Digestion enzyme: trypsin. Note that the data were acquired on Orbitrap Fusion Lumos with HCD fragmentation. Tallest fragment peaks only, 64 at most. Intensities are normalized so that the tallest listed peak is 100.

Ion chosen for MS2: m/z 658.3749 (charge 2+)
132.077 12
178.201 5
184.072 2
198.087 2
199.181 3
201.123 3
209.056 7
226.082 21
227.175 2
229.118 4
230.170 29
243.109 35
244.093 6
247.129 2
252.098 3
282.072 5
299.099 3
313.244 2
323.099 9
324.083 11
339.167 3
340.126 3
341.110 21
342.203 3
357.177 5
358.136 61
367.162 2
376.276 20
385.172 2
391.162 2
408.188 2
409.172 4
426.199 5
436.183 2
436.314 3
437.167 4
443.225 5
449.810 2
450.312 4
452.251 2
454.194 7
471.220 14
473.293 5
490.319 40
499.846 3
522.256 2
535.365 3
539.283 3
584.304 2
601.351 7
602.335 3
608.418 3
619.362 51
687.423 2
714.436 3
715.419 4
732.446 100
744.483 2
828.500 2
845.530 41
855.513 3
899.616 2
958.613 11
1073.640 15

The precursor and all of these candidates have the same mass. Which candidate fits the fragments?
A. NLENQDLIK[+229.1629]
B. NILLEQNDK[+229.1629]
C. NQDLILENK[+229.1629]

Select C (NQDLILENK[+229.1629]). The b and y ions that match come to 5 for A, 2 for B and 12 for C.

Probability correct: 0.99
Fragment annotation:
- 376.276: y1
- 490.319: y2
- 619.362: y3
- 732.446: y4
- 845.530: y5
- 958.613: y6
- 1073.640: y7
- 601.351: y8++
- 243.109: b2
- 358.136: b3
- 471.220: b4
- 584.304: b5
- 473.293: y2-NH3
- 602.335: y3-NH3
- 714.436: y4-H2O
- 715.419: y4-NH3
- 828.500: y5-NH3
- 226.082: b2-NH3
- 340.126: b3-H2O
- 341.110: b3-NH3
- 454.194: b4-NH3
- 443.225: a4
- 199.181: int(LI-CO)
- 201.123: int(DL-CO)
- 227.175: int(LI)
- 229.118: int(DL)
- 244.093: int(QD)
- 342.203: int(DLI)
- 357.177: int(QDL)
- 230.170: tag ion